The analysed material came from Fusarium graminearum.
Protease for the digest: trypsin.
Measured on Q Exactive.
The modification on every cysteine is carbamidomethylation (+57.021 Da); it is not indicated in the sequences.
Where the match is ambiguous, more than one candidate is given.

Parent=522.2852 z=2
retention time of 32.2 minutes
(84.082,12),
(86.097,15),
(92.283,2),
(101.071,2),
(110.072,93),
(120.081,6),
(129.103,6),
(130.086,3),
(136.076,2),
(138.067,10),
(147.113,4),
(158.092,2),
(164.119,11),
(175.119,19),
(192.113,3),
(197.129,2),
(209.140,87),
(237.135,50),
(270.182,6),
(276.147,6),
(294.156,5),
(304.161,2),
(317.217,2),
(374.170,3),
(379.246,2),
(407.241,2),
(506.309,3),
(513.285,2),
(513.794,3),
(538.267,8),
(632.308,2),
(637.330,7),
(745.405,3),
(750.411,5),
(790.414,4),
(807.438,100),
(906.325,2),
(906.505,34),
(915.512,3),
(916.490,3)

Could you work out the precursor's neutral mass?
The value is 1042.556 Da, the product of (m/z − 1.00728) and 2.

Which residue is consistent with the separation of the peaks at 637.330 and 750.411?
The spacing of 113.081 matches leucine or isoleucine (L/I), whose residue mass is 113.084.

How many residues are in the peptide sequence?
Its length is 9 residues.

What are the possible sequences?
HVGLVFSER
Confidence: 99%
Not ruled out: n/a

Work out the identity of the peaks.
ion	m/z
immonium L/I	86.10
immonium H	110.07
immonium F	120.08
y1-NH3	158.09
y1	175.12
a2	209.14
b2	237.14
int VGL	270.18
b3-H2O	276.15
b3	294.16
y2	304.16
y3-NH3	374.17
a4	379.25
b4	407.24
b5	506.31
precursor-H2O²⁺	513.29
y4	538.27
y5	637.33
y6	750.41
y7-NH3	790.41
y7	807.44
y8	906.51

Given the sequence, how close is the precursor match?
Using the theoretical m/z of 522.2853, one obtains an error of -0.1 ppm.

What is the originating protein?
Protein BCP1 (BCP1, Q4HZK7, Gibberella zeae), residues 142 to 150.